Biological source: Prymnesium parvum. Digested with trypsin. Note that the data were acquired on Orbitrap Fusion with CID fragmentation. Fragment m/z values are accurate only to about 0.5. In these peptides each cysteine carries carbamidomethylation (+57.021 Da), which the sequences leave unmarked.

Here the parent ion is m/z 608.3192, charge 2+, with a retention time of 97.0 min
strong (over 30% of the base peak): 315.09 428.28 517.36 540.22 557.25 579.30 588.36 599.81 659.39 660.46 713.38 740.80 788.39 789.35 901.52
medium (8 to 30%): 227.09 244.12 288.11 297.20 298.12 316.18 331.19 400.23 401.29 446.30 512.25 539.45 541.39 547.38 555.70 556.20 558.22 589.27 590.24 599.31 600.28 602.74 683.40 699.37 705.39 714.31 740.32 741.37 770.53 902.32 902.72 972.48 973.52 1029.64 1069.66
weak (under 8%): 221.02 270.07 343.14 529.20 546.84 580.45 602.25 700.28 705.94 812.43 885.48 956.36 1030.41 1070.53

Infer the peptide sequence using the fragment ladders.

The neutral mass is 1214.624 Da for the 2+ precursor at m/z 608.3192.

From the C-terminus, the y series, with water plus one proton (19.018) as its origin:
y 331.19: +312.17 = perhaps R + R
y 446.30: +115.11 = D
y 517.36: +71.06 = A
y 588.36: +71.00 = A
y 659.39: +71.03 = A
y 788.39: +129.00 = E
y 901.52: +113.13 = L/I
y 972.48: +70.96 = A
y 1029.64: +57.16 = G
From the last y ion to the whole peptide (MH+): 185.99 = W

From a start of one proton (1.007), the b ions read from the N-terminal end:
b2 244.12: +243.11 = maybe D + K/Q, or E + N, or G + W, or R + S; order not shown
b3 315.09: +70.97 = A
b4 428.28: +113.19 = L/I
b5 557.25: +128.97 = E
b7 699.37: +142.12 = perhaps A + A
b 885.48: +186.11 = maybe W, or A + D, or E + G, or S + V; order not shown
b 956.36: +70.88 = A
b 1069.66: +113.30 = L/I
What remains between the final b ion and the whole peptide (MH+, less water)? 127.96 = K/Q

The matched peptide is WGALEAAADALK, calculated mass 1214.630 Da. Telling L from I or K from Q takes more than these masses.

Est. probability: 0.99
Annotation: 244.12 is b2, 297.20 is b3-H2O, 315.09 is b3, 331.19 is y3, 400.23 is a4, 428.28 is b4, 446.30 is y4, 517.36 is y5, 529.20 is a5, 557.25 is b5, 558.22 is b5 iso1, 588.36 is y6, 589.27 is y6 iso1, 599.81 is p-H2O²⁺, 659.39 is y7, 660.46 is y7 iso1, 699.37 is b7, 700.28 is b7 iso1, 788.39 is y8, 789.35 is y8 iso1, 885.48 is b9, 901.52 is y9, 956.36 is b10, 972.48 is y10, 973.52 is y10 iso1, 1029.64 is y11, 1069.66 is b11, 1070.53 is b11 iso1